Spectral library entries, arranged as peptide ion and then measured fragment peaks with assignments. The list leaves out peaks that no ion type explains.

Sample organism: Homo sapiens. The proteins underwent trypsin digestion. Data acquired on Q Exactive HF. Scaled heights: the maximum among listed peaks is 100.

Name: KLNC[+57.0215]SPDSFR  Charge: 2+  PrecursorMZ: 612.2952
• 175.119|36 <y1>
• 409.219|29 <y3>
• 621.297|29 <y5>
• 708.329|22 <y6>
• 965.369|18 <y8-NH3>
• 982.403|100 <y8>
• 1095.490|33 <y9>
Probability: 99%

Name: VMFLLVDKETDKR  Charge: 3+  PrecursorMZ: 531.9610
• 120.081|61 <immonium F>
• 175.119|29 <y1>
• 203.121|73 <a2>
• 303.212|100 <y2>
• 495.767|16 <y8^2+>
• 552.310|14 <y9^2+>
• 608.850|16 <y10^2+>
• 682.381|24 <y11^2+>
• 891.445|21 <y7>
• 990.518|24 <y8>
Probability: 99%